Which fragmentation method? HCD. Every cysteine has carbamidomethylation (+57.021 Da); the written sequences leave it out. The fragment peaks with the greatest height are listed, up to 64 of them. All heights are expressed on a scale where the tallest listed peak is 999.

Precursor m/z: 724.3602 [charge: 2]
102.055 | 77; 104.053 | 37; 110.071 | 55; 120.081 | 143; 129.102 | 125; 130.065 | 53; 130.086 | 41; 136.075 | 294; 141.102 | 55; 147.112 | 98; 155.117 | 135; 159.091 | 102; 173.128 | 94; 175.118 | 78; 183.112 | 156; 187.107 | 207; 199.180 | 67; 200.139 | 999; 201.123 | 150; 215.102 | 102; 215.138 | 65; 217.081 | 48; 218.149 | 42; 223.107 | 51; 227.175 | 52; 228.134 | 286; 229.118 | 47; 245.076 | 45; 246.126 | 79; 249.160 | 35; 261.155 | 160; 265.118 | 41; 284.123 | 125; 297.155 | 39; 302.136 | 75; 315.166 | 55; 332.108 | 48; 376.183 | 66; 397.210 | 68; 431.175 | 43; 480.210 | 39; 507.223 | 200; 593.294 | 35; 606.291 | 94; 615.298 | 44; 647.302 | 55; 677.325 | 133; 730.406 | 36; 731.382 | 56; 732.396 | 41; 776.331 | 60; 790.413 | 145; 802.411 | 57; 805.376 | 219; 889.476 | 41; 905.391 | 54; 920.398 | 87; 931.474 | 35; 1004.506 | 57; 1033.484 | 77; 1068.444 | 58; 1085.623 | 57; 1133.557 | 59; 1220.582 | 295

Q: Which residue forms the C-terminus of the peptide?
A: K = lysine.

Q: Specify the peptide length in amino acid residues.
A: The peptide has 13 residues.

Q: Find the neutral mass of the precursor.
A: 1446.706 Da, found by subtracting 1.00728 from the m/z and multiplying the difference by 2.

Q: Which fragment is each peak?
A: imm. E at 102.06, imm. M at 104.05, y1-H2O at 129.10, y1-NH3 at 130.09, y1 at 147.11, int IS-CO at 173.13, int IS-H2O at 183.11, int DV-CO at 187.11, a2 at 200.14, int IS at 201.12, int DV at 215.10, int SE at 217.08, b2 at 228.13, int ED at 245.08, y2 at 261.16, b3-H2O at 297.16, b3 at 315.17, int SED at 332.11, y3 at 376.18, int SEDV at 431.18, y4 at 507.22, y5 at 606.29, y6 at 677.33, y7 at 790.41, y8 at 889.48, y9 at 1004.51, y10 at 1133.56, y11 at 1220.58

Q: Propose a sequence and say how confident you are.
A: NISEDVLAVMDNK
ID confidence: secure